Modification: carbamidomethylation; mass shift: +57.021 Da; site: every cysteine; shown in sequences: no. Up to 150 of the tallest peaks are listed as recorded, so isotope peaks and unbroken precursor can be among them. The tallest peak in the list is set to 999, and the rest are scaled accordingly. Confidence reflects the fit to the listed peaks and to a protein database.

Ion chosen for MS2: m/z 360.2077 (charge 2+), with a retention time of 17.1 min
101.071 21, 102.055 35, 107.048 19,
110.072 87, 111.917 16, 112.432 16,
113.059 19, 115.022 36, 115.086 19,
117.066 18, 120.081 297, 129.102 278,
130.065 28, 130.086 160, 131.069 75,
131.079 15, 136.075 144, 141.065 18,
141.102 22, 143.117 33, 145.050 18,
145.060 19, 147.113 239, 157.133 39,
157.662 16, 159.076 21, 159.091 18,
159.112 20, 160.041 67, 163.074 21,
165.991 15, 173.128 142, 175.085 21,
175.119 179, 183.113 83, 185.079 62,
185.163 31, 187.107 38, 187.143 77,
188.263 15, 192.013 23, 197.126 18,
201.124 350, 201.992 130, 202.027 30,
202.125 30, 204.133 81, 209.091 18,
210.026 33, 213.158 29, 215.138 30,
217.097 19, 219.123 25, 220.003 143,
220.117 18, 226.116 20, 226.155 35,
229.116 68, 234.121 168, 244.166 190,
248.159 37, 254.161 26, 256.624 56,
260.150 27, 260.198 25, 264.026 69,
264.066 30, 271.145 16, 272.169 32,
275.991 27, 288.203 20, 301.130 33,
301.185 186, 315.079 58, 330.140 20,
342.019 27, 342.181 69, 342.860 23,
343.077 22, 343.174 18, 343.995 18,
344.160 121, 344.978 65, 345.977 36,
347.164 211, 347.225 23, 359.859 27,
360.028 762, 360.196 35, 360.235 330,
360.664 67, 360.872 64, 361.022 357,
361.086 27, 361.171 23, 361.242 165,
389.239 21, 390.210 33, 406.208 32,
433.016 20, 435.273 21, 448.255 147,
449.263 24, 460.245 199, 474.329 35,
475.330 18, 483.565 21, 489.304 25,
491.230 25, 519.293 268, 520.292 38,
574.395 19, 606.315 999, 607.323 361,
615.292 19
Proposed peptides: {"ISAFGPK": "secure"}
Modified residues: none | Formula: C34H54N8O9 | Intensity explained: 27% | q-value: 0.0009 | Organism: Bacillus subtilis
Assigned peaks: [(120.08, "F immonium"), (129.10, "y1-H2O"), (130.09, "y1-NH3"), (141.07, "int(SA-H2O)"), (147.11, "y1"), (159.08, "int(SA)"), (173.13, "a2"), (183.11, "b2-H2O"), (201.12, "b2"), (202.13, "b2 13C"), (226.16, "y2-H2O"), (244.17, "y2"), (260.15, "y5++"), (301.19, "y3"), (448.26, "y4"), (519.29, "y5"), (520.29, "y5 13C")]

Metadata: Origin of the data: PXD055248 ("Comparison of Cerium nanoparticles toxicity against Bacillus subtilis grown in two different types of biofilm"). This sample is of Bacillus subtilis origin. Experimental condition: strain: NCIB3610. The enzyme used for digestion was trypsin. The peptides were measured on Q Exactive.